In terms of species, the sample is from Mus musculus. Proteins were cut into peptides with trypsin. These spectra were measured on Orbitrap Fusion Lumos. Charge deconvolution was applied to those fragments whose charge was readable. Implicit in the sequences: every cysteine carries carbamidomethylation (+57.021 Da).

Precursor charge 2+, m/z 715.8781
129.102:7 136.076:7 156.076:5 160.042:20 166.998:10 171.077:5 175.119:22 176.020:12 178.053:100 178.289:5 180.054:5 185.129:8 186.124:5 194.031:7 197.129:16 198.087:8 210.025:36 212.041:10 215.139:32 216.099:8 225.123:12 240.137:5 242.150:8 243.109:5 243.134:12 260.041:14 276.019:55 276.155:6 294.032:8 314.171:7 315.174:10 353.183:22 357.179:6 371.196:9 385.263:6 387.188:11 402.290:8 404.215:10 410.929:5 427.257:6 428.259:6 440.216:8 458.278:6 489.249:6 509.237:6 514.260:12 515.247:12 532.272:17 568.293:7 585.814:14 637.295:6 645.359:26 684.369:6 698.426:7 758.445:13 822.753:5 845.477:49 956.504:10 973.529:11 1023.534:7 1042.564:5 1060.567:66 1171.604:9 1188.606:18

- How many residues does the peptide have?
  Peptide length = 12 residues.

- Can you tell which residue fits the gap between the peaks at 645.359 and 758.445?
  The match is leucine or isoleucine (L/I): gap 113.086, residue mass 113.084.

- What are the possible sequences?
  ELQSQSLLQQEK
Reliability: almost certain

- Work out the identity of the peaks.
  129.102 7 y1-H2O
136.076 7 unassigned
156.076 5 unassigned
160.042 20 unassigned
166.998 10 unassigned
171.077 5 unassigned
175.119 22 unassigned
176.020 12 unassigned
178.053 100 unassigned
178.289 5 unassigned
180.054 5 unassigned
185.129 8 unassigned
186.124 5 unassigned
194.031 7 unassigned
197.129 16 unassigned
198.087 8 int QS-H2O
210.025 36 unassigned
212.041 10 unassigned
215.139 32 a2
216.099 8 int QS
225.123 12 b2-H2O
240.137 5 unassigned
242.150 8 int LQ
243.109 5 unassigned
243.134 12 b2
260.041 14 unassigned
276.019 55 unassigned
276.155 6 y2
294.032 8 unassigned
314.171 7 unassigned
315.174 10 unassigned
353.183 22 b3-H2O
357.179 6 unassigned
371.196 9 b3
385.263 6 unassigned
387.188 11 y3-NH3
402.290 8 unassigned
404.215 10 y3
410.929 5 unassigned
427.257 6 unassigned
428.259 6 unassigned
440.216 8 b4-H2O
458.278 6 unassigned
489.249 6 unassigned
509.237 6 unassigned
514.260 12 y4-H2O
515.247 12 y4-NH3
532.272 17 y4
568.293 7 unassigned
585.814 14 y10-H2O++
637.295 6 unassigned
645.359 26 y5
684.369 6 unassigned
698.426 7 unassigned
758.445 13 y6
822.753 5 unassigned
845.477 49 y7
956.504 10 y8-NH3
973.529 11 y8
1023.534 7 unassigned
1042.564 5 y9-H2O
1060.567 66 y9
1171.604 9 y10-NH3
1188.606 18 y10

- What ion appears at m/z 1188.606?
  The m/z 1188.606 peak is y10, meaning the last 10 residues (QSQSLLQQEK), charge 1+.